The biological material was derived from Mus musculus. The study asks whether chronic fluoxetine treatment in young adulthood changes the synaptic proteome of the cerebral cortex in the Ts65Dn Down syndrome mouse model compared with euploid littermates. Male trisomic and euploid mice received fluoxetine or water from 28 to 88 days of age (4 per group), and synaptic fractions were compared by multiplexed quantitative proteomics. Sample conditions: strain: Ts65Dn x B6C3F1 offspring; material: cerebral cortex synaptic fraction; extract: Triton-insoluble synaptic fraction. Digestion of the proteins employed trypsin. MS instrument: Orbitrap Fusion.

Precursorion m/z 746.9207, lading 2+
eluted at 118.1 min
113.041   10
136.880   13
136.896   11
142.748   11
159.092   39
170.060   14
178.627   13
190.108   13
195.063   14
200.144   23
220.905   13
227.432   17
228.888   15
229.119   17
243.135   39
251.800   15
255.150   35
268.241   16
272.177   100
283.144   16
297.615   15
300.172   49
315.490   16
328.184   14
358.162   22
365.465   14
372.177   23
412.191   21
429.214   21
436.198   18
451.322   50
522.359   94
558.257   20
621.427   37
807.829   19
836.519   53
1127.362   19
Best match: WLEEVSQVAK[TMTpro]
How sure: high, 99%
Next best: none found
Formula: C62[13C]7H110N14[15N]2O20
Monoisotopic mass: 1491.8258 Da
Bond coverage: 7 of 9
Protein match: Numb-like protein (Numbl, O08919)
Residues: 416-425
Species: Mus musculus
Residues the ladder does not order: W1-L2, S6-Q7
Annotated peaks: 451.322 -> y1; 522.359 -> y2; 621.427 -> y3; 836.519 -> y5; 300.172 -> b2; 429.214 -> b3; 558.257 -> b4; 272.177 -> a2; 229.119 -> int EV; 243.135 -> int LE; 358.162 -> int EEV; 372.177 -> int LEE; 159.092 -> W immonium